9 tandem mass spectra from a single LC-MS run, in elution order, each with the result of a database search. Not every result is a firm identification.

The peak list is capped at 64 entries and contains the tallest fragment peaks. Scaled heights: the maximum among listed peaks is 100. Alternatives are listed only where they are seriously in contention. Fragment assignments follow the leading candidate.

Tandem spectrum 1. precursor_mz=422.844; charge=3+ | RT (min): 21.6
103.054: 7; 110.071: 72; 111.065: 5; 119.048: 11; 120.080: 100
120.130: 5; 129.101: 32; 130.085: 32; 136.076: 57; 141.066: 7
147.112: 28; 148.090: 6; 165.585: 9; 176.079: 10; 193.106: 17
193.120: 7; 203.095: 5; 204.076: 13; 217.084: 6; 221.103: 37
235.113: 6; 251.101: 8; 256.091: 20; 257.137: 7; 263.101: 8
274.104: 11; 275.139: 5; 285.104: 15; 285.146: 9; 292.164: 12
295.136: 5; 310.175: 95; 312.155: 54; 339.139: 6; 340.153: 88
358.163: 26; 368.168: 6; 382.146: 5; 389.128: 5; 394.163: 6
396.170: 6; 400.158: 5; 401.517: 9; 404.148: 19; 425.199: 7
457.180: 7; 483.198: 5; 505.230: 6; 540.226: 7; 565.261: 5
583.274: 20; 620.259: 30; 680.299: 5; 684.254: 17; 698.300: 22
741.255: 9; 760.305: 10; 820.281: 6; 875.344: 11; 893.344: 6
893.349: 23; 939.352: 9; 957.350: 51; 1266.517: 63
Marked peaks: imm(H) (110.071) | imm(F) (120.080) | y1-H2O+ (129.101) | y1-NH3+ (130.085) | imm(Y) (136.076) | y1+ (147.112) | b2-CH4SO+ (221.103) | internal-DGT-H2O (256.091) | internal-FD (263.101) | internal-DGT (274.104) | b2+ (285.104) | y2-H2O+ (292.164) | y2+ (310.175) | b3-CH4SO+ (358.163) | internal-DGTD (389.128) | a3+ (394.163) | internal-HFD (400.158) | b3-H2O+ (404.148) | y3+ (425.199) | internal-HFDG (457.180) | y8-NH3++ (483.198) | b4-CH4SO+ (505.230) | y5-H2O+ (565.261) | y5+ (583.274) | b5-CH4SO+ (620.259) | y6-H2O+ (680.299) | b5+ (684.254) | y6+ (698.300) | b8-CH4SO+ (893.349) | b8-H2O+ (939.352) | b8+ (957.350) | p+ (1266.517)
Match: HM[Oxidation]HFDGTDYK
Assignment confidence: 98%
Next best: none in contention

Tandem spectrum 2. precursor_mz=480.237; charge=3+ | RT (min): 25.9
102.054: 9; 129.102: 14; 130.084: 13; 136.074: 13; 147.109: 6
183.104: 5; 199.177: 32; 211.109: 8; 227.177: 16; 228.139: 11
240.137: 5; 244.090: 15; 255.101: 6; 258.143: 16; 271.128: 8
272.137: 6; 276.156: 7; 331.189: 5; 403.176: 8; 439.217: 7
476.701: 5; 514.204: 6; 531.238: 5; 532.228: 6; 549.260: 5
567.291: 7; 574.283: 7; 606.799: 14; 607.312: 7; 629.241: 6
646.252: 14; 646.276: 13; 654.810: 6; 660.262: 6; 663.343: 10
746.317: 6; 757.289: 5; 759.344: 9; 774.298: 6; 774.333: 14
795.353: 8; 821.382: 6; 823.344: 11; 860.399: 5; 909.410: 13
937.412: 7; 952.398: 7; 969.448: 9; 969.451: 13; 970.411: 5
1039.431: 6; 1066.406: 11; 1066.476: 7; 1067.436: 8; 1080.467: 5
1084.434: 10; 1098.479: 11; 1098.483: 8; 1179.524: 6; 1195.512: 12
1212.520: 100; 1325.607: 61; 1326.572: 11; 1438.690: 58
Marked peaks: imm(E) (102.054) | y1-H2O+ (129.102) | y1-NH3+ (130.084) | imm(Y) (136.074) | a2+ (199.177) | y3-H2O++ (211.109) | b2+ (227.177) | internal-NE (244.090) | y2-H2O+ (258.143) | internal-RD (272.137) | y2+ (276.156) | internal-MRD (403.176) | y3+ (439.217) | y4-H2O+ (549.260) | y10-NH3++ (654.810) | y6-NH3+ (821.382) | y7+ (969.448) | y8-H2O+ (1080.467) | y8+ (1098.483) | y9-NH3+ (1195.512) | y9+ (1212.520) | y10+ (1325.607) | p+ (1438.690)
Match: ILNEMRDQYEK
Assignment confidence: 99%
Next best: none in contention

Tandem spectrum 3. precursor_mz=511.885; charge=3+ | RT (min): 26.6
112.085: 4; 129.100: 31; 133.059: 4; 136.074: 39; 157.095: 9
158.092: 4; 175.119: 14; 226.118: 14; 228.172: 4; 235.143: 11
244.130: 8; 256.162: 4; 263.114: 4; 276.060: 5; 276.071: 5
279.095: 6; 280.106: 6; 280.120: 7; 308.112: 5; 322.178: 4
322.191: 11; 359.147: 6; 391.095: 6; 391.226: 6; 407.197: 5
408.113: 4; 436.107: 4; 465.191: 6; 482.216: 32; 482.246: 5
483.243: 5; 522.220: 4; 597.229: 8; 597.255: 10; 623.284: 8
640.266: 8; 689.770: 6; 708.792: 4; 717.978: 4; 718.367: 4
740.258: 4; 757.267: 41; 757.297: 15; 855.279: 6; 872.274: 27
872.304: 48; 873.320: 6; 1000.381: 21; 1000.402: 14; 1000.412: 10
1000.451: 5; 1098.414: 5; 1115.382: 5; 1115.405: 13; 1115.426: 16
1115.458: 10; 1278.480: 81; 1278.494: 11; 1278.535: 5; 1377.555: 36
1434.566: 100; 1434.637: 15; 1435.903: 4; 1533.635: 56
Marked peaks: a2+ (129.100) | imm(Y) (136.074) | b2+ (157.095) | y1-NH3+ (158.092) | y1+ (175.119) | a3+ (228.172) | internal-DK (244.130) | b3+ (256.162) | internal-YD (279.095) | y2+ (322.191) | internal-DC[Carbamidomethyl]D (391.095) | y3-NH3+ (465.191) | y3+ (482.216) | internal-YDKD (522.220) | y4+ (597.255) | y11-H2O++ (708.792) | y5-NH3+ (740.258) | y5+ (757.267) | y6-NH3+ (855.279) | y6+ (872.304) | y7+ (1000.402) | y8-NH3+ (1098.414) | y8+ (1115.426) | y9+ (1278.494) | y10+ (1377.555) | y11+ (1434.566)
Match: VGVYDKDC[Carbamidomethyl]DC[Carbamidomethyl]FR
Assignment confidence: 99%
Next best: none in contention

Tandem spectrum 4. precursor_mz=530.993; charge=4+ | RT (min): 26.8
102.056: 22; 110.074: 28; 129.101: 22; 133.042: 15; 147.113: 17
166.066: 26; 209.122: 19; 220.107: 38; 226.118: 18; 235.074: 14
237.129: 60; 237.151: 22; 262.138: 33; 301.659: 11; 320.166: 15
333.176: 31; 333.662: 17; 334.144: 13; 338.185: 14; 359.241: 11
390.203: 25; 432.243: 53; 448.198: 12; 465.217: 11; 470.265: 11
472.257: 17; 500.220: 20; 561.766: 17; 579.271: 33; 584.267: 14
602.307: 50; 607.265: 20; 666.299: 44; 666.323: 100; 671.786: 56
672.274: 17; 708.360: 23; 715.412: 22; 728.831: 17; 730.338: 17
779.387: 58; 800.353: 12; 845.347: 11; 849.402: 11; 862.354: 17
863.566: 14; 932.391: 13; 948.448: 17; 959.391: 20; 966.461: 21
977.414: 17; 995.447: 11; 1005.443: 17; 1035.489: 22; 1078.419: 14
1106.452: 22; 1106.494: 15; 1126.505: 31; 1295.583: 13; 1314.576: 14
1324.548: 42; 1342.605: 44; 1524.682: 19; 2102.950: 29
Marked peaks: imm(E) (102.056) | imm(H) (110.074) | y1-H2O+ (129.101) | imm(C(cam)) (133.042) | y1+ (147.113) | internal-SM[Oxidation] (235.074) | y2+ (262.138) | y6-CH4SO++ (301.659) | b3-H2O+ (320.166) | y3+ (333.176) | y6++ (333.662) | internal-SM[Oxidation]V (334.144) | b3+ (338.185) | y7++ (390.203) | y4+ (432.243) | b11+++ (448.198) | y5+ (579.271) | b10++ (607.265) | y6+ (666.323) | b11++ (671.786) | y7+ (779.387) | b8-H2O+ (948.448) | b8+ (966.461) | b9+ (1126.505) | b11-H2O+ (1324.548) | b13-H2O+ (1524.682)
Match: VHTVRDEEC[Carbamidomethyl]SELSM[Oxidation]VADK
Assignment confidence: 99%
Next best: none in contention

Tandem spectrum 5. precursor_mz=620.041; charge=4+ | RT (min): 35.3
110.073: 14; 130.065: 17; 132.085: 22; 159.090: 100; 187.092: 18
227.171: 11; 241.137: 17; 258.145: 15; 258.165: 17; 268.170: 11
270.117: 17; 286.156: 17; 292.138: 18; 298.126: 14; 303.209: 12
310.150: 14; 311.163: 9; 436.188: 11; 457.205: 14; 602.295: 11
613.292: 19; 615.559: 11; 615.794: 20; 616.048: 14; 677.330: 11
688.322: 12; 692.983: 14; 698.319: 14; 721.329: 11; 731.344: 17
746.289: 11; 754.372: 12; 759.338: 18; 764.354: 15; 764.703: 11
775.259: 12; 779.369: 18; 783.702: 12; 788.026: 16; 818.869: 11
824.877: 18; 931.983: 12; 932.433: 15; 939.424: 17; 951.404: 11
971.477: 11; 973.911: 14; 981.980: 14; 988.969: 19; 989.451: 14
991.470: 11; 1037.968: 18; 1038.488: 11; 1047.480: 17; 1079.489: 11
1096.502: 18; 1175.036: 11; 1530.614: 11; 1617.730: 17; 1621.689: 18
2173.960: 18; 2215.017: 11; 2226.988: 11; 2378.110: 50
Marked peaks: no ion series assigned
Match: no peptide assigned

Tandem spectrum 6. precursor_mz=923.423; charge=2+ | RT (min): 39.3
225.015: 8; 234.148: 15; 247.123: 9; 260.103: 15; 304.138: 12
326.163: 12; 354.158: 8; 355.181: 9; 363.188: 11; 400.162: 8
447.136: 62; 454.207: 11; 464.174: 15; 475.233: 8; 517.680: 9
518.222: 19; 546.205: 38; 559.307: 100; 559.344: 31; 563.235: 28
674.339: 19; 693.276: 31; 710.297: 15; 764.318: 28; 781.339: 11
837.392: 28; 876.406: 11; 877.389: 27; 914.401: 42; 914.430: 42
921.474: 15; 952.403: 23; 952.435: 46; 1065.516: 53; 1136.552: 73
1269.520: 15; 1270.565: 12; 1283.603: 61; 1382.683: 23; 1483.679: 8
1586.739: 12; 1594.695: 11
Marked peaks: y2+ (234.148) | b2+ (260.103) | y3+ (363.188) | b4-NH3+ (447.136) | b5-NH3+ (546.205) | y5+ (559.307) | b5+ (563.235) | y6+ (674.339) | b6-NH3+ (693.276) | b6+ (710.297) | b7-NH3+ (764.318) | b7+ (781.339) | y7+ (837.392) | b8-H2O+ (876.406) | b8-NH3+ (877.389) | p-H2O++ (914.430) | y8+ (952.435) | y9+ (1065.516) | y10+ (1136.552) | b11-H2O+ (1269.520) | y11+ (1283.603) | y12+ (1382.683) | b13+ (1483.679) | y14+ (1586.739) | b14-H2O+ (1594.695)
Match: QMGM[Oxidation]VFALDYDPVESK
Assignment confidence: 98%
Next best: none in contention

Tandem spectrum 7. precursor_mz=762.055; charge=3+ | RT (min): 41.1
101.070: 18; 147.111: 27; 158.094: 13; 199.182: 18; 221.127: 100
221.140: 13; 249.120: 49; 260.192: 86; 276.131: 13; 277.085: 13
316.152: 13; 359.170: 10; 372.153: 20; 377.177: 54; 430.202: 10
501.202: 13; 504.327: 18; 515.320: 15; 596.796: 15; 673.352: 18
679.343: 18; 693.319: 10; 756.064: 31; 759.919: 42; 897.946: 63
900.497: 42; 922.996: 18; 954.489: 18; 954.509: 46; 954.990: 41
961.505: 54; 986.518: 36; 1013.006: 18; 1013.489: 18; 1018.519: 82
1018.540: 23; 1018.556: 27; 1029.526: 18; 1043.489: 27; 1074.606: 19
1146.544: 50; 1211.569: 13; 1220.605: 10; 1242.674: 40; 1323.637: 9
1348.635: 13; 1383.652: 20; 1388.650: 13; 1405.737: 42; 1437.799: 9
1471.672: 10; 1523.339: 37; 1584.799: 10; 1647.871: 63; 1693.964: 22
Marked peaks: imm(Q) (101.070) | y1+ (147.111) | a2+ (221.127) | b2+ (249.120) | y2+ (260.192) | internal-FQ (276.131) | internal-M[Oxidation]E (277.085) | b3-H2O+ (359.170) | b3+ (377.177) | y17+++ (679.343) | p-H2O+++ (756.064) | y13++ (759.919) | y15++ (897.946) | y8+ (900.497) | y16++ (954.489) | y17-CH4SO++ (986.518) | y17++ (1018.519) | y11+ (1242.674) | y12+ (1405.737) | y14+ (1647.871)
Match: TFQLM[Oxidation]ELYGREPDLSLDIK
Assignment confidence: 99%
Next best: none in contention

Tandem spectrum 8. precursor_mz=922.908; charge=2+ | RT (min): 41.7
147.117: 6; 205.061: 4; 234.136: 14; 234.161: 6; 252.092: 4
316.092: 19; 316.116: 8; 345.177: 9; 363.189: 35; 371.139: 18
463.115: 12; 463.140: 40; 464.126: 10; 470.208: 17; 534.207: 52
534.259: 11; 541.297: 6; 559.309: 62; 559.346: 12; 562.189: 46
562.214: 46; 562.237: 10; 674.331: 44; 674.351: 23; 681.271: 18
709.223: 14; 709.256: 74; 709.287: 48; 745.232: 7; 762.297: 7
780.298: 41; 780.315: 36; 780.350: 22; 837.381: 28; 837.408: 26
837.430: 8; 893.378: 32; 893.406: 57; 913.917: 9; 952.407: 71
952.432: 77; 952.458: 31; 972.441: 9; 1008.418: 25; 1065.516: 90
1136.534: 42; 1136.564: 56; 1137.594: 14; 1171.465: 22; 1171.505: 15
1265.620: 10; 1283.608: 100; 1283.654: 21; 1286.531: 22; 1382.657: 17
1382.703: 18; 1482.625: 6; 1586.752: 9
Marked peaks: b3+ (316.092) | y3-H2O+ (345.177) | y3+ (363.189) | b4+ (463.140) | a5+ (534.207) | y5-H2O+ (541.297) | y5+ (559.309) | b5+ (562.189) | y6+ (674.331) | a6+ (681.271) | b6+ (709.256) | b7-H2O+ (762.297) | b7+ (780.298) | y7+ (837.408) | b8+ (893.378) | p-H2O++ (913.917) | y8+ (952.432) | b9+ (1008.418) | y9+ (1065.516) | y10+ (1136.534) | b10+ (1171.465) | y11-H2O+ (1265.620) | y11+ (1283.608) | b11+ (1286.531) | y12+ (1382.703) | b13+ (1482.625) | y14+ (1586.752)
Match: [Gln->pyro-Glu]-QM[Oxidation]GM[Oxidation]VFALDYDPVESK
Assignment confidence: 99%
Next best: none in contention

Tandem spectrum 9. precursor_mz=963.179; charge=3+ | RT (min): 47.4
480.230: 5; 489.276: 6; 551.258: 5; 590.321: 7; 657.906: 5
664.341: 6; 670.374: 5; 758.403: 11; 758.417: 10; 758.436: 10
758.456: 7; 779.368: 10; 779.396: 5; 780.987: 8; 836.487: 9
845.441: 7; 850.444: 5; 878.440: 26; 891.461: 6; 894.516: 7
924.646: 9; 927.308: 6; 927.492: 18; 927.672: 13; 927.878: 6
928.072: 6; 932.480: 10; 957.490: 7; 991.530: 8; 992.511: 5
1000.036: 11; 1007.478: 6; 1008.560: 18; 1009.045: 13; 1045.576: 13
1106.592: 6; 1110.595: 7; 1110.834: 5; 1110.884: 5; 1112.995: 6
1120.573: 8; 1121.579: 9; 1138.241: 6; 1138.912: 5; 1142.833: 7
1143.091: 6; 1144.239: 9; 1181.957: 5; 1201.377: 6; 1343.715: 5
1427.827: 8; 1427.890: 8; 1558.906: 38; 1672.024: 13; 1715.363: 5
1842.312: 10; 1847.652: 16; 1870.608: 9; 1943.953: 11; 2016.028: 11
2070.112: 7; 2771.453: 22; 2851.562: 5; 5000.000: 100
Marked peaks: no ion series assigned
Match: no peptide assigned

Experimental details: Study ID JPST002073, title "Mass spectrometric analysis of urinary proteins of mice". Derived from Mus musculus. Mouse urinary proteins analysed by semiquantitative LC-MS/MS on a TripleTOF 5600. Proteolysis was carried out with trypsin. The measurements were made on TripleTOF 5600.